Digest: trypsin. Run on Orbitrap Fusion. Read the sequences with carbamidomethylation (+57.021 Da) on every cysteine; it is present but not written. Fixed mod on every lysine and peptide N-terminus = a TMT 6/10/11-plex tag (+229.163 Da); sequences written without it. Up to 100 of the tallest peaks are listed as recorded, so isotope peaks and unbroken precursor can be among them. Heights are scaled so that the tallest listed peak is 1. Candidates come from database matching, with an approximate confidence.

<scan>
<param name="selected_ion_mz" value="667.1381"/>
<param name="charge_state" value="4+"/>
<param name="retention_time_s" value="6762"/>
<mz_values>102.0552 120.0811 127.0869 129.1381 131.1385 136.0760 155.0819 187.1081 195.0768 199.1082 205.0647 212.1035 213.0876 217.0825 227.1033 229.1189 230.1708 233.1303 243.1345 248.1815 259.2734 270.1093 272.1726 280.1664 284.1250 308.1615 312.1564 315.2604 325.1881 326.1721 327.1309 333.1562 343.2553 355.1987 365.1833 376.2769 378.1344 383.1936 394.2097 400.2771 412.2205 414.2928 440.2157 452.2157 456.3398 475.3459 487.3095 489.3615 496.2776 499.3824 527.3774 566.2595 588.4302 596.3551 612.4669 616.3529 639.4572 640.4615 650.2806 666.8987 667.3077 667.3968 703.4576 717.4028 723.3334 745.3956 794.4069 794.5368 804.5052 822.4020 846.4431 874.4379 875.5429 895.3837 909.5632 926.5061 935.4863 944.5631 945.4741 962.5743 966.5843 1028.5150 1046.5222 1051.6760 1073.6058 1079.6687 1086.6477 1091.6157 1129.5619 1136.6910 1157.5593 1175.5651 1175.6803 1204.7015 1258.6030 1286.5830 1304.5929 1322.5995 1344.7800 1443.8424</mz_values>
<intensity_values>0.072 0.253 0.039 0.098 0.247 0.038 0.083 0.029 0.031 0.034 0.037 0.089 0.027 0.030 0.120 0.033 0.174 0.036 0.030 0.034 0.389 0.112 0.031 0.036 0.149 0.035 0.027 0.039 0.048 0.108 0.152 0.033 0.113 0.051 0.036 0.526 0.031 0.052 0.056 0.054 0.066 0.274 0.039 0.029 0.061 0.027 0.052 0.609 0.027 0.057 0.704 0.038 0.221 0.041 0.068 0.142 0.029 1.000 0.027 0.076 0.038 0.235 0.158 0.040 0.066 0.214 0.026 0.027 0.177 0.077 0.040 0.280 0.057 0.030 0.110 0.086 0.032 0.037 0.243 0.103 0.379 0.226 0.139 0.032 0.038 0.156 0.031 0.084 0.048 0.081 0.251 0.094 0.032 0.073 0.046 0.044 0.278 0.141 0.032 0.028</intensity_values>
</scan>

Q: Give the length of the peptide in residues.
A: It has 22 residues.

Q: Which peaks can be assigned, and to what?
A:
376.2769  y1+
489.3615  y2+
588.4302  y3+
703.4576  y4+
804.5052  y5+
875.5429  y6+
962.5743  y7+
1091.6157  y8+
1204.7015  y9+
343.2553  b1+
414.2928  b2+
527.3774  b3+
640.4615  b4+
794.5368  b6+
909.5632  b7+
966.5843  b8+
1079.6687  b9+
1136.6910  b10+
944.5631  y7-H2O+
1073.6058  y8-H2O+
1344.7800  b12-H2O+
1443.8424  b13-H2O+
315.2604  a1+
499.3824  a3+
612.4669  a4+
1051.6760  a9+
127.0869  internal-PG-CO
155.0819  internal-PG
199.1082  internal-PE-CO
217.0825  internal-ES
227.1033  internal-PE
229.1189  internal-EV
243.1345  internal-LE
270.1093  internal-PGD
284.1250  internal-GPE
308.1615  internal-PEV-H2O
325.1881  internal-GIGP
326.1721  internal-PEV
327.1309  internal-PGDG
383.1936  internal-LPGD
440.2157  internal-PGDGI
102.0552  immonium E
230.1708  tag ion
129.1381  reporter
131.1385  reporter

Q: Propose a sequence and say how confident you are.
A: IALLPGDGIGPEVLESATDVLK (confidence 99%)

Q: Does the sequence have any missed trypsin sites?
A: It has none.